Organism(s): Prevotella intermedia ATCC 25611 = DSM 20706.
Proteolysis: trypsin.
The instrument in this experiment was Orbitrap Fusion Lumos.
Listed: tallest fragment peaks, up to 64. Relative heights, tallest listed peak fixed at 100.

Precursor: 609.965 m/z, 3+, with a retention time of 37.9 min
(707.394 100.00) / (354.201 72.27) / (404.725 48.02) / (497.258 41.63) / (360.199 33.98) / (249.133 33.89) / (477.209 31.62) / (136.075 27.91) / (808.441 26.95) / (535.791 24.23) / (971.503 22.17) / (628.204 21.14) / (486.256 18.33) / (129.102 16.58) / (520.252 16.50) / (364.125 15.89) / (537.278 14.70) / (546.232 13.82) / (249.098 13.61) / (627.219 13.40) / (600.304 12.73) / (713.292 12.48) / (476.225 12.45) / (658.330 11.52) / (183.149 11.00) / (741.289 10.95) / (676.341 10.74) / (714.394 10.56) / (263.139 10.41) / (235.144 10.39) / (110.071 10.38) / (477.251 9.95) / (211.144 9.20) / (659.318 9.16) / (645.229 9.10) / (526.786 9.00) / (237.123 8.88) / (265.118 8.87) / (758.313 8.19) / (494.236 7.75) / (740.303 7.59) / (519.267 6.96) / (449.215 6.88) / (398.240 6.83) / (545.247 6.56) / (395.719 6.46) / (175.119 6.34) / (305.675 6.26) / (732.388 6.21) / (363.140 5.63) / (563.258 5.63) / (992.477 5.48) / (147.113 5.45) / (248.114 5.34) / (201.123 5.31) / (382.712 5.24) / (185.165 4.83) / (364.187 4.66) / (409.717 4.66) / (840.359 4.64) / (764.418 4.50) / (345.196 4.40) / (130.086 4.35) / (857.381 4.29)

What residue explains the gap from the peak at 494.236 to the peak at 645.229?
A difference of 150.993 is observed; it matches cysteine (C) with trioxidation, residue mass 150.994.

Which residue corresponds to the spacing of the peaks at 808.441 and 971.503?
Gap 163.062: tyrosine (Y), residue mass 163.063.

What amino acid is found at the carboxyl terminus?
R = arginine.

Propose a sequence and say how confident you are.
QHDLC[Trioxidation]IVYTPLHGAGR
Confidence: 0.90

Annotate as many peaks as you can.
- 110.07: Imm-H
- 136.08: Imm-Y
- 175.12: y1
- 183.15: PL-CO internal
- 211.14: PL internal
- 235.14: VY-CO internal
- 237.12: YT-CO internal
- 248.11: b2-H2O
- 249.10: b2-NH3
- 249.13: y5^2
- 263.14: VY internal
- 265.12: YT internal
- 305.68: y6^2
- 354.20: y7^2
- 360.20: y4
- 363.14: b3-H2O
- 364.13: b3-NH3
- 364.19: VYT internal
- 395.72: y8-H2O^2
- 404.73: y8^2
- 476.23: b4-H2O
- 477.21: b4-NH3
- 477.25: y9-H2O^2
- 486.26: y9^2
- 494.24: b4
- 497.26: y5
- 526.79: y10-H2O^2
- 535.79: y10^2
- 627.22: b5-H2O
- 628.20: b5-NH3
- 645.23: b5
- 659.32: y12-NH3^2
- 707.39: y7
- 740.30: b6-H2O
- 741.29: b6-NH3
- 758.31: b6
- 808.44: y8
- 840.36: b7-NH3
- 857.38: b7
- 971.50: y9